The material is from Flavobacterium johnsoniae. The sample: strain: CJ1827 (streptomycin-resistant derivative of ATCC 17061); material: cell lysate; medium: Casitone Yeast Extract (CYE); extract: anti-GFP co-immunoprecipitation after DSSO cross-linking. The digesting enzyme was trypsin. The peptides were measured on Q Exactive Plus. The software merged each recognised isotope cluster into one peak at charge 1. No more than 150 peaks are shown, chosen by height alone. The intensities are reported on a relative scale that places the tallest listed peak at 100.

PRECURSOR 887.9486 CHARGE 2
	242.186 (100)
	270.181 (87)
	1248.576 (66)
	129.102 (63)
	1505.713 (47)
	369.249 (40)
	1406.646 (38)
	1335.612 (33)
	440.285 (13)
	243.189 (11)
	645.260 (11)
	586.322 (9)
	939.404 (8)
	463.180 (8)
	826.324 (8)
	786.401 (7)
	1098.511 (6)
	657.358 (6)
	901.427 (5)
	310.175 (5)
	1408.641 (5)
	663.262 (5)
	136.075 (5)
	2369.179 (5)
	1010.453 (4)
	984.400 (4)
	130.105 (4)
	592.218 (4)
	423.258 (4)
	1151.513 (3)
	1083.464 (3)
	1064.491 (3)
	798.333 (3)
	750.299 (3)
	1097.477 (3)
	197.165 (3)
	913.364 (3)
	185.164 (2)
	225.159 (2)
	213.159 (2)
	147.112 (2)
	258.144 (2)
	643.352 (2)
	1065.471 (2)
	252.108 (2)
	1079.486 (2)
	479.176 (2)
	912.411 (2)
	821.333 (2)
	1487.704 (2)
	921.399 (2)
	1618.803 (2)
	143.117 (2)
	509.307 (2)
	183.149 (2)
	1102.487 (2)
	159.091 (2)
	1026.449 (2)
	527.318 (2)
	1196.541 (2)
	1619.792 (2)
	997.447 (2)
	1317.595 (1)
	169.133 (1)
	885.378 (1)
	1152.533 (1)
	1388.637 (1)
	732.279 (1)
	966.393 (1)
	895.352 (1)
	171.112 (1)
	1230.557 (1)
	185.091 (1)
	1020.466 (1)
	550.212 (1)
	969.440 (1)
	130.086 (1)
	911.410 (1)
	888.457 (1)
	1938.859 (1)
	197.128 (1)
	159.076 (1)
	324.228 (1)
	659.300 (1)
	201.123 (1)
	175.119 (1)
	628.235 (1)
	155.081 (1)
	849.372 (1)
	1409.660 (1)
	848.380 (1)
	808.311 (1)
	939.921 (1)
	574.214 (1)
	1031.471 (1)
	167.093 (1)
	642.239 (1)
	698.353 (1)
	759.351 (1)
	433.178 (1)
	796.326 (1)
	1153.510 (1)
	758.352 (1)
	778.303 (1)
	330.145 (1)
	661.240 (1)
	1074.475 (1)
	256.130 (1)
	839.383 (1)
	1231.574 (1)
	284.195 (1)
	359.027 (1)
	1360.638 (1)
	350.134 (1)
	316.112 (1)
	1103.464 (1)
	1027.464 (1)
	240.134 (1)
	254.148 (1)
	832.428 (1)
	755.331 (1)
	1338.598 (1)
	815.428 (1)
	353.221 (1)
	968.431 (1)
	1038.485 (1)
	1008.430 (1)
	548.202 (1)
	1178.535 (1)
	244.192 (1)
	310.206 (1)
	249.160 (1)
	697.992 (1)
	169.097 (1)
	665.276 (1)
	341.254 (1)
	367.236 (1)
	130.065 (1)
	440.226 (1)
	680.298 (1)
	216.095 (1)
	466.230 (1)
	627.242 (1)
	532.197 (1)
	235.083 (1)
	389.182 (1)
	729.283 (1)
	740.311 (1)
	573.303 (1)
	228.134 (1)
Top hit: (+57.02)-VLVASPSYDEAYLYK
ID confidence: highly likely
Mods: carbamidomethylation on the N-terminus | Intensity explained: 79% | From protein: Tetratricopeptide repeat-containing protein (SAMN05444388_1117, A0A1M5T6F1) | Position in protein: 457-471 | Precursor neutral mass: 1773.883 Da | Residues the ladder does not order: none
Fragment ions: 129.102 (a1), 130.086 (y1-NH3), 130.105 (a1 isotope), 136.075 (immonium Y), 143.117 (internal-VA-CO), 147.112 (y1), 159.076 (internal-AS), 171.112 (internal-VA), 185.091 (internal-SP), 185.164 (internal-LV-CO), 213.159 (internal-LV), 240.134 (internal-VAS-H2O), 242.186 (a2), 243.189 (a2 isotope), 244.192 (a2 2nd isotope), 256.130 (internal-ASP), 258.144 (internal-VAS), 270.181 (b2), 284.195 (internal-LVA), 310.175 (y2), 316.112 (internal-DEA), 341.254 (a3), 369.249 (b3), 423.258 (y3), 440.285 (b4), 463.180 (internal-PSYD), 479.176 (internal-YDEA), 509.307 (b5-H2O), 527.318 (b5), 586.322 (y4), 657.358 (y5), 659.300 (y11-H2O²⁺), 663.262 (internal-PSYDEA), 786.401 (y6), 901.427 (y7), 1064.491 (y8), 1151.513 (y9), 1230.557 (y10-H2O), 1248.576 (y10), 1317.595 (y11-H2O), 1335.612 (y11), 1388.637 (y12-H2O), 1406.646 (y12), 1487.704 (y13-H2O), 1505.713 (y13), 1618.803 (y14)